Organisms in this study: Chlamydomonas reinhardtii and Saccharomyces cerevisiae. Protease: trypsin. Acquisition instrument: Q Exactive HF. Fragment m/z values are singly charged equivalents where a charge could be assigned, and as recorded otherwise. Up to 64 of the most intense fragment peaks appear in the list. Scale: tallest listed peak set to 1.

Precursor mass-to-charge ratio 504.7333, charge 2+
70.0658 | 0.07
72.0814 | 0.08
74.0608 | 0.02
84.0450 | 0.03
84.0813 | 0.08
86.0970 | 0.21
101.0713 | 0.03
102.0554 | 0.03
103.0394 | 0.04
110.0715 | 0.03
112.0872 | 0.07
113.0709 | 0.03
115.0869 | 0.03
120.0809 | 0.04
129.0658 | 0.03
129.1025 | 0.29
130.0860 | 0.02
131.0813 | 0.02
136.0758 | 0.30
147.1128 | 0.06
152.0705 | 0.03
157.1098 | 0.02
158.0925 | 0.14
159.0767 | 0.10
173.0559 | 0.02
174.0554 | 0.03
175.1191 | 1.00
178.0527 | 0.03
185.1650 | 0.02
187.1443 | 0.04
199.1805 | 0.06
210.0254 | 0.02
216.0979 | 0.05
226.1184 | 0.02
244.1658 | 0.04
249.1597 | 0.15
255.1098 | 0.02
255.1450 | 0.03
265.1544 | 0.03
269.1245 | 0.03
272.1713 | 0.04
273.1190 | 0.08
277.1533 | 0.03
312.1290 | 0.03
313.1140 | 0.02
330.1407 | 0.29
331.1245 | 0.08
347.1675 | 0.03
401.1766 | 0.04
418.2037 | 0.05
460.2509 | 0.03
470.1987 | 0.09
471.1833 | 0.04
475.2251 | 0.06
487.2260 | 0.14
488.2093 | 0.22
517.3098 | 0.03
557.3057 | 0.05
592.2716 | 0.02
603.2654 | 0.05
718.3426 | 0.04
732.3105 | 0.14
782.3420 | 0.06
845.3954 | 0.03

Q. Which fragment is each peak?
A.
mz,ion
175.12,y1+
272.17,y2+
603.27,y5+
732.31,y6+
845.40,y7+
277.15,b2+
157.11,y1-H2O+
158.09,y1-NH3+
255.15,y2-NH3+
249.16,a2+
70.07,immonium P
84.05,immonium E-H2O
86.10,immonium L/I
102.06,immonium E
112.09,immonium R-NH3
136.08,immonium Y

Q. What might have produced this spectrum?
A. YLENCNPR
Confidence: fairly high

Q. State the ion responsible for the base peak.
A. You are looking at y1+ at m/z 175.1191, which corresponds to the last residue (R), charge 1+.

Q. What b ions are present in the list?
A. b2.